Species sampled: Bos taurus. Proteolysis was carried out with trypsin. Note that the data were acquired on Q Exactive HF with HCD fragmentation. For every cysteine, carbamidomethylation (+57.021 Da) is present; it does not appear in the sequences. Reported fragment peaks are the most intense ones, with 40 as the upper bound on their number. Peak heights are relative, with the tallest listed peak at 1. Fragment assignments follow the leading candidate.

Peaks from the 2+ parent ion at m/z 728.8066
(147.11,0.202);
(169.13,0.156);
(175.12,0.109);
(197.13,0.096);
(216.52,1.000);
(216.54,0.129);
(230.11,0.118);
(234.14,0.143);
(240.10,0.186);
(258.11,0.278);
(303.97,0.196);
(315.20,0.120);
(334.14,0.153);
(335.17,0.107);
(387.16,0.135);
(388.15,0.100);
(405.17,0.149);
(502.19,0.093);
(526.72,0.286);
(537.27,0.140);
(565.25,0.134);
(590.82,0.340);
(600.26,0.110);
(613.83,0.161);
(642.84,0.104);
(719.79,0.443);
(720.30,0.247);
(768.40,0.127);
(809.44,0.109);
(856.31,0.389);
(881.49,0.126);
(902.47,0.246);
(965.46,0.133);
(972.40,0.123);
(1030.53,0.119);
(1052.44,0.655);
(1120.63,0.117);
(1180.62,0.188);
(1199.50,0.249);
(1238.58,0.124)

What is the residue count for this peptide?
It has 12 residues.

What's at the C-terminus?
Residue: lysine (K).

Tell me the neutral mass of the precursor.
The expression (m/z − 1.00728) × 2 evaluates to 1455.599 Da.

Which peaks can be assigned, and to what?
147.11 = y1 | 234.14 = y2 | 565.25 = y5 | 856.31 = y7 | 1052.44 = y9 | 526.72 = y9²⁺ | 1199.50 = y10 | 600.26 = y10²⁺ | 258.11 = b2 | 405.17 = b3 | 240.10 = b2-H2O | 387.16 = b3-H2O | 388.15 = b3-NH3 | 230.11 = a2 | 719.79 = precursor-H2O²⁺ | 720.30 = precursor-NH3²⁺ | 169.13 = int. PV-CO | 197.13 = int. PV

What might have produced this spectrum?
QEFPVCMDSESK 0.99

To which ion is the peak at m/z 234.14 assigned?
The ion y2 gives the peak at m/z 234.14; it corresponds to the last 2 residues (SK), charge 1+.